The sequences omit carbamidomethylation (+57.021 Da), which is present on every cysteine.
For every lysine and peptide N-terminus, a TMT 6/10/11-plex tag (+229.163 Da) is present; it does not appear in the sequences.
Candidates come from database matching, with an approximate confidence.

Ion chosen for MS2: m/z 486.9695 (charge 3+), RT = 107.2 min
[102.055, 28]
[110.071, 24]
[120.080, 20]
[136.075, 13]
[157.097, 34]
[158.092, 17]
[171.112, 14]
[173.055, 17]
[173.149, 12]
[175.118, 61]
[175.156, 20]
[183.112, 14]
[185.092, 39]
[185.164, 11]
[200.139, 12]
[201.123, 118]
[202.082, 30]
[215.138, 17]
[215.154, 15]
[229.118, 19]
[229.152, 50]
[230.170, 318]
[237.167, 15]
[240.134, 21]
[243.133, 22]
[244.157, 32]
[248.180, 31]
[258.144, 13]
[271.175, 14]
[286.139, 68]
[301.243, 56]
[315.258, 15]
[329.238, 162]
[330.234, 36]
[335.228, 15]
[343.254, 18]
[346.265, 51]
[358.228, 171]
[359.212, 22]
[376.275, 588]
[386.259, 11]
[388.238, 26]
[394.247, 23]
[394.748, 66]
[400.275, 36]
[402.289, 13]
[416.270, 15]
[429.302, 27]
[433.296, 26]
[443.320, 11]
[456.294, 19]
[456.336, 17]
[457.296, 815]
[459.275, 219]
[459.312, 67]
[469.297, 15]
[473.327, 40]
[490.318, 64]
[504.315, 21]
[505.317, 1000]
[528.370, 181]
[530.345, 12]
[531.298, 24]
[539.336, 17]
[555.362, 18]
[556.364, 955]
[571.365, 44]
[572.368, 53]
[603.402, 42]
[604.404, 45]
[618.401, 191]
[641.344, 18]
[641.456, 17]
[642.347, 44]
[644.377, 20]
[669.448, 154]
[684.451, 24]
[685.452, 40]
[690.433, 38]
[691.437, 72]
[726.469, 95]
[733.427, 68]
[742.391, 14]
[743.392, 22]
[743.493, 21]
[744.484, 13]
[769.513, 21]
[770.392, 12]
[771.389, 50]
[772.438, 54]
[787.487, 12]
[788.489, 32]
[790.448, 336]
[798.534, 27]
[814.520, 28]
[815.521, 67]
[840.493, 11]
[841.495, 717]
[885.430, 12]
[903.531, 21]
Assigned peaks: 102.055 is immonium E, 171.112 is LG internal, 173.055 is GD internal, 201.123 is DI-CO internal, 215.138 is IE-CO internal, 229.118 is DI internal, 230.170 is whole tag, 243.133 is IE internal, 244.157 is y2-H2O++, 286.139 is LGD internal, 301.243 is a1+, 329.238 is b1+, 376.275 is y1+, 429.302 is a2+, 457.296 is b2+, 505.317 is y2+, 528.370 is a3+, 539.336 is b3-NH3+, 556.364 is b3+, 618.401 is y3+, 641.456 is a4+, 669.448 is b4+, 726.469 is b5+, 733.427 is y4+, 772.438 is y5-H2O+, 790.448 is y5+, 841.495 is b6+, 903.531 is y6+
Leading candidate: VQVLGDIEK, high
Precursor mass error: +0.5 ppm | Bonds covered: 8 of 8 | Neutral mass: 1457.887 Da | Peptide ends: one end was not made by the enzyme | Residues the ladder does not order: none

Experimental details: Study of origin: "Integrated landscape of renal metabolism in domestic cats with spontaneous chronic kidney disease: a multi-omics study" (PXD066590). Material from Felis catus was analysed. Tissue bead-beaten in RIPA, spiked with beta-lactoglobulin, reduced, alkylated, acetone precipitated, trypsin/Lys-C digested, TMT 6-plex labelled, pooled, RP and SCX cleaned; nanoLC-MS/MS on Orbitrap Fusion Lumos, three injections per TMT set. The sample: material: kidney cortex. Cleaved with trypsin. MS used: Orbitrap Fusion Lumos.